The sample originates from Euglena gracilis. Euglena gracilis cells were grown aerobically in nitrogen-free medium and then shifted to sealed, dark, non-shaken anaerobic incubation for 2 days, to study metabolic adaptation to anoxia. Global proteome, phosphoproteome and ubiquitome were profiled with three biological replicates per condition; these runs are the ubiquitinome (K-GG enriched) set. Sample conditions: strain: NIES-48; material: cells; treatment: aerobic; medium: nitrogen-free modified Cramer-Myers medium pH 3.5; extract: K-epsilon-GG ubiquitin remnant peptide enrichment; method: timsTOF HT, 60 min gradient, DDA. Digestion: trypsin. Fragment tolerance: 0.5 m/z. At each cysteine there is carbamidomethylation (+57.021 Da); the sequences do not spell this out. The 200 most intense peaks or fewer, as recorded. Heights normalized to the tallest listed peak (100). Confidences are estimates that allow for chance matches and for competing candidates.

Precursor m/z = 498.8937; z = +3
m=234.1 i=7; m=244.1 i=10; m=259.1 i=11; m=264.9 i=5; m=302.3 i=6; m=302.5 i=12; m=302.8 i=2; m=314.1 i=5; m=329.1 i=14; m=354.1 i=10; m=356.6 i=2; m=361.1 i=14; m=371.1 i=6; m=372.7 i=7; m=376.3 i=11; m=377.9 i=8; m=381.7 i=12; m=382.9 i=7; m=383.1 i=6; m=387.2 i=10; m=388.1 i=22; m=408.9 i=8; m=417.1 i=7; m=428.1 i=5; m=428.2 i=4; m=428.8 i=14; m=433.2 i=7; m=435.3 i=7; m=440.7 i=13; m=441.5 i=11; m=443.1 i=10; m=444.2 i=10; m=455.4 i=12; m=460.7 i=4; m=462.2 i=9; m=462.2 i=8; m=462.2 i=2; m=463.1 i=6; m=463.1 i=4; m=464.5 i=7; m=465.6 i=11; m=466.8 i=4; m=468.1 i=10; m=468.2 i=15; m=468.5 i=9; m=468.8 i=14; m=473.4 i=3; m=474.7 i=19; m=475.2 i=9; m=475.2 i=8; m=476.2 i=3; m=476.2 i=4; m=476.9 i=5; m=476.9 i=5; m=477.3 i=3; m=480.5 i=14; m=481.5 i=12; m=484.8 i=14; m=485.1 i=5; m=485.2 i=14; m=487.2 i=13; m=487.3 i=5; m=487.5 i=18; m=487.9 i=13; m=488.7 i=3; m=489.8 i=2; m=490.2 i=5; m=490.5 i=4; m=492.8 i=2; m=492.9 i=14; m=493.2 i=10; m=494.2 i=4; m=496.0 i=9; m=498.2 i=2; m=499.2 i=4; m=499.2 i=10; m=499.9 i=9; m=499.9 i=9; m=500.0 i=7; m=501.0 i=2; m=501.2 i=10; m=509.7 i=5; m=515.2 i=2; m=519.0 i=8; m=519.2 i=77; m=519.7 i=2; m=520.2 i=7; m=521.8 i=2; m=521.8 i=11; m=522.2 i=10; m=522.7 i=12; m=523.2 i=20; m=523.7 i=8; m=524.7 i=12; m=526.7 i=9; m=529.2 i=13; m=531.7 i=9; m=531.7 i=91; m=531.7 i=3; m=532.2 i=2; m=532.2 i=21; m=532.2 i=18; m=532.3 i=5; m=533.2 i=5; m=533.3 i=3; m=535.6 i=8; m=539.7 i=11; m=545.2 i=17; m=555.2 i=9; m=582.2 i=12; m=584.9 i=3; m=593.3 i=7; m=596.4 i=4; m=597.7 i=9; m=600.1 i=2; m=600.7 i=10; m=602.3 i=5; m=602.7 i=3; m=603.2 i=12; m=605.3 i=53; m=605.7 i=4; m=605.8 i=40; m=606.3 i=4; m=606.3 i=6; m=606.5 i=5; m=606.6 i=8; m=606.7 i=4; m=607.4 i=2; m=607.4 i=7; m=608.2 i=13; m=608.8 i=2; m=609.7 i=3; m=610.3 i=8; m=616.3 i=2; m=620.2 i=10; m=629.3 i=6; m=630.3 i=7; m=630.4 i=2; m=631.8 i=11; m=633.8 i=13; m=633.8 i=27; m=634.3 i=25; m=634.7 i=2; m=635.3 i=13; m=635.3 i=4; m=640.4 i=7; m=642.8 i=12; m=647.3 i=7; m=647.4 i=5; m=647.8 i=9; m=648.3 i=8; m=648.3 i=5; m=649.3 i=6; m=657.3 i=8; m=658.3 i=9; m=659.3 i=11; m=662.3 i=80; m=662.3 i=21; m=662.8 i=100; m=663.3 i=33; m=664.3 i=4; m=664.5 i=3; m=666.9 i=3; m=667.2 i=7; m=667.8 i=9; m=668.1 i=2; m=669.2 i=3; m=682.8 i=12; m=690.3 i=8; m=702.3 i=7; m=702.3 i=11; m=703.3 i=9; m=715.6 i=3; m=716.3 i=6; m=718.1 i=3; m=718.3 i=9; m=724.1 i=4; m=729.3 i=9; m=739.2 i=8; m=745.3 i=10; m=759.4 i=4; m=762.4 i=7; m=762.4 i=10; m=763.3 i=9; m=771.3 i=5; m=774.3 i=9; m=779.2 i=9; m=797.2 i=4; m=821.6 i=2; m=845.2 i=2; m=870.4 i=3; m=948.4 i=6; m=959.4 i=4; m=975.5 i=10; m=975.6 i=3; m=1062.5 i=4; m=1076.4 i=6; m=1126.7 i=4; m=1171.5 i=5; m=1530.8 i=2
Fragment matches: 361.1 [y3], 462.2 [y4], 519.2 [y5], 647.3 [y6], 762.4 [y7], 381.7 [y7 2+], 948.4 [y8], 474.7 [y8 2+], 1062.5 [y9], 531.7 [y9 2+], 605.3 [y10 2+], 633.8 [y11 2+], 662.8 [y12 2+], 433.2 [b5], 603.2 [b12 2+], 501.2 [y5-H2O], 529.2 [b6-H2O], 493.2 [prec-H2O 3+]
ID: GNGGFNWDKGTADR
Chance of being right: 99%
Precursor error: -3.7 ppm
Intensity explained: 24%
Cleavages seen: 11 of 13
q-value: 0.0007
Residues the ladder does not order: G1-N2, D13-R14